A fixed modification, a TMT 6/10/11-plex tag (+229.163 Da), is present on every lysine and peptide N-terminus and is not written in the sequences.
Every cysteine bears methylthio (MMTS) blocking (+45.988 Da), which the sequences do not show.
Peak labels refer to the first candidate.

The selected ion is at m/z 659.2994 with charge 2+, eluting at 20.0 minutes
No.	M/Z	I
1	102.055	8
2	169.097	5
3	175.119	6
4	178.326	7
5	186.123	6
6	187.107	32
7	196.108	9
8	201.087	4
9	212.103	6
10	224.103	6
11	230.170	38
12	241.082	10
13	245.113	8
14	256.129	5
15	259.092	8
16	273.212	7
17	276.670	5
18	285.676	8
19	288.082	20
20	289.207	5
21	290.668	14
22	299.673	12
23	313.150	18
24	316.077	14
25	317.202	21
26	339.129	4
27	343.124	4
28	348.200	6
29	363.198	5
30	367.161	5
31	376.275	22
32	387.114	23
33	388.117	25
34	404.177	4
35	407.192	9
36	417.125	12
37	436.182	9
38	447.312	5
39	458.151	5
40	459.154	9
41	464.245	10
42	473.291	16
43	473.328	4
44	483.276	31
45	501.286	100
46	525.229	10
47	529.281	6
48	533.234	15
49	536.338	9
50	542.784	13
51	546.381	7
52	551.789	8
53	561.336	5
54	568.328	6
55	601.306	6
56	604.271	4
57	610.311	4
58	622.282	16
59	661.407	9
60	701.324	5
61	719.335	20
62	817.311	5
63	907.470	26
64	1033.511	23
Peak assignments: 501.286 (b3) | 230.170 (cleaved tag) | 187.107 (y2) | 483.276 (b3-18) | 907.470 (b7) | 1033.511 (b9-98) | 317.202 (b1) | 719.335 (y8-98) | 313.150 (y4-98) | 473.291 (a3) | 622.282 (y7-98) | 525.229 (y6-98) | 407.192 (internal-PPPD) | 169.097 (y2-18) | 289.207 (a1) | 367.161 (internal-PPDG) | 256.129 (y3-98) | 817.311 (y8) | 610.311 (p-98(2+))
Suggested sequence: SPSPPPDGS[Phospho]PA, probability 0.99
Monoisotopic mass: 1316.5853 Da | Error: -0.8 ppm | Explained intensity: 50% | Backbone bonds with an ion: 4 of 10 | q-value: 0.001 | Protein: Myc box-dependent-interacting protein 1 (Bin1, O08539) | Protein positions: 296-306 | Organism: Mus musculus | Measured neutral mass: 1316.584 Da | Peptide ends: one end was not made by the enzyme | Order not fixed by the main ion series: P2-S3, P4-D7, G8-S9, P10-A11

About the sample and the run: Taxonomy: Mus musculus. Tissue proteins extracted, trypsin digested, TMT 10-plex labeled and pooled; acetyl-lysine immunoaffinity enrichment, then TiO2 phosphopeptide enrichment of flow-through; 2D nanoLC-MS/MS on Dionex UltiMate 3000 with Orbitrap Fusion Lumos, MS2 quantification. The sample: strain: C57BL/6J; material: quadriceps muscle; extract: TiO2 phosphopeptide enrichment (acetyl-lysine flow-through); sex: female; mixed groups: young, aged, aged + Corylin, pooled reference. The peptides come from proteins digested with trypsin. Run on Orbitrap Fusion Lumos.